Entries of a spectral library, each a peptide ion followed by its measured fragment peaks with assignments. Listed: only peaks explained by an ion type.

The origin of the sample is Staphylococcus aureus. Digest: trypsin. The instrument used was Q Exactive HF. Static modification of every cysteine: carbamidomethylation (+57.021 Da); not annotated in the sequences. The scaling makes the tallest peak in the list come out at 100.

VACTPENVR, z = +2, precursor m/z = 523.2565
84.045 10 Imm-E-H2O
102.055 7 Imm-E
133.043 52 Imm-C(cam)
143.118 76 a2
158.092 15 y1-NH3
171.113 55 b2
175.119 67 y1
307.667 19 y5^2
331.144 9 b3
341.146 9 internal PEN
388.231 17 y3
517.273 10 y4
597.302 7 y5-NH3
614.326 100 y5
715.374 30 y6
875.403 22 y7
Match confidence: near certain, 99%

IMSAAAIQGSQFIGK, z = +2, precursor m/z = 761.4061
120.081 21 Imm-F
129.102 24 y1-H2O
204.134 58 y2
217.137 100 a2
245.132 38 b2
314.153 23 b3-H2O
317.218 30 y3
332.163 20 b3
464.287 27 y4
736.399 41 y7
847.432 30 y8-NH3
864.457 16 y8
977.541 22 y9
1048.578 19 y10
Match confidence: near certain, 99%

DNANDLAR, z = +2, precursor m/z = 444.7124
86.097 100 Imm-L/I
87.056 6 Imm-N
88.040 36 a1
112.087 10 Imm-R-NH3
158.093 60 y1-NH3
175.119 95 y1
202.083 8 a2
212.067 8 b2-H2O
213.051 9 b2-NH3
230.077 24 b2
246.156 20 y2
301.115 6 b3
359.240 19 y3
474.268 16 y4
588.310 11 y5
659.349 8 y6
Match confidence: near certain, 99%